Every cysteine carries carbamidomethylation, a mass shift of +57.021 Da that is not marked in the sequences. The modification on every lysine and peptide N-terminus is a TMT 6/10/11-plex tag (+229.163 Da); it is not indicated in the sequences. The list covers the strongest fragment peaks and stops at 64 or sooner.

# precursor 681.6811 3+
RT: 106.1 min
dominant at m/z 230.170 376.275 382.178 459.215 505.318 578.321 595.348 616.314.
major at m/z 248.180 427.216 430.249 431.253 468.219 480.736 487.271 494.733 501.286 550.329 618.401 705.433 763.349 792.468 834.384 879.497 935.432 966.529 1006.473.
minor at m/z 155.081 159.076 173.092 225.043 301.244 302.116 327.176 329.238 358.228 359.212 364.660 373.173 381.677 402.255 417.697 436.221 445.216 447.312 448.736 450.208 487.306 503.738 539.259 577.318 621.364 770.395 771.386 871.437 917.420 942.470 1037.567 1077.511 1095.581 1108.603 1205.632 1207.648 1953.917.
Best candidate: EQEM(+15.99)ATAASSSSLEK, 99%
Modified residues: oxidation on M4 | Theoretical neutral mass: 2042.0243 Da | Error: -1.4 ppm | Bonds covered: 14 of 14 | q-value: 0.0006 | Observed mass: 2042.021 Da
Matched peaks:
m/z 376.28: y1
m/z 505.32: y2
m/z 618.40: y3
m/z 705.43: y4
m/z 792.47: y5
m/z 879.50: y6
m/z 966.53: y7
m/z 1037.57: y8
m/z 1108.60: y9
m/z 359.21: b1
m/z 487.27: b2
m/z 616.31: b3
m/z 763.35: b4
m/z 834.38: b5
m/z 935.43: b6
m/z 1006.47: b7
m/z 1077.51: b8
m/z 487.31: y2-H2O
m/z 871.44: b6-CH4SO
m/z 917.42: b6-H2O
m/z 942.47: b7-CH4SO
m/z 155.08: int AT-H2O
m/z 159.08: int AS
m/z 173.09: int AT
m/z 230.17: tag ion

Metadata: Sample from Homo sapiens. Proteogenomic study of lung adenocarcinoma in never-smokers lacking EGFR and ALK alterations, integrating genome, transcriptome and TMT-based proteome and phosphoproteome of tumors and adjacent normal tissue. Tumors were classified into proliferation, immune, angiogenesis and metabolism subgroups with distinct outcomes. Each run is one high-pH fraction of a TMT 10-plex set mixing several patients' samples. Conditions of this sample: material: lung tissue; clinical group: never-smoker lung adenocarcinoma without EGFR or ALK alteration; extract: tryptic peptides, high-pH reversed-phase fraction, global proteome; fraction: 14. The proteins had been digested by trypsin. Fragmentation was carried out by HCD, with Q Exactive as the instrument.